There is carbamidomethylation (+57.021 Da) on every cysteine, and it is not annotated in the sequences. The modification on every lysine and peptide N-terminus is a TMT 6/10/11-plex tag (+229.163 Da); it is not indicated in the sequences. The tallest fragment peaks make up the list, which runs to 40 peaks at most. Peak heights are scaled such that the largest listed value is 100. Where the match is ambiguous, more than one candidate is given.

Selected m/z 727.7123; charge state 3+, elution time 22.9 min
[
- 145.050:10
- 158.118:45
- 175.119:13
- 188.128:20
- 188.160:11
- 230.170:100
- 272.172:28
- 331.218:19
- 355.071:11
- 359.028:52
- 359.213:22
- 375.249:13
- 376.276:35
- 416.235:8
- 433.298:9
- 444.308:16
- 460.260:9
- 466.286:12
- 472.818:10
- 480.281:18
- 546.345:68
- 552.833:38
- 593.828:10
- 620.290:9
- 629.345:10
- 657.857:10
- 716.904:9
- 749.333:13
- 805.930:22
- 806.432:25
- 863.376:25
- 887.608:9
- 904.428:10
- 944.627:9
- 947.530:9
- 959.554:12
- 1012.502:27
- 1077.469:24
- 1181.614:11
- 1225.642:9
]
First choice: ETCENVDCGPGKK, probability 0.99
Modifications: only the fixed ones
Calculated monoisotopic mass: 2180.1174 Da
Bond coverage: 9 of 12
Protein: Follistatin (Fst, P47931)
Protein's organism: Mus musculus
Neutral mass: 2180.115 Da
Annotation: 230.170 = tag ion; 552.833 = y6 2+; 376.276 = y1; 863.376 = b5; 1077.469 = b7; 359.213 = b1; 331.218 = a1; 444.308 = y4 2+; 749.333 = b4; 472.818 = y5 2+; 460.260 = b2; 620.290 = b3; 944.627 = y5; 716.904 = y9 2+; 887.608 = y4

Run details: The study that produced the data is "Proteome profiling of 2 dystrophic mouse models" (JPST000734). Organism: Mus musculus. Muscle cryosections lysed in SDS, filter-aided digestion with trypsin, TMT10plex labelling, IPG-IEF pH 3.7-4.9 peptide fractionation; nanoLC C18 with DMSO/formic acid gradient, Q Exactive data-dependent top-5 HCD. Experimental condition: strain: C57BL/6 background; material: tibialis anterior muscle; health: mixed: healthy and Duchenne muscular dystrophy models; multiplexed genotypes: wild type, mdx, mdx52 (3 mice each); fraction: IEF fraction 59. The proteins were cleaved with trypsin. Mass spectrometer Q Exactive, fragmentation HCD.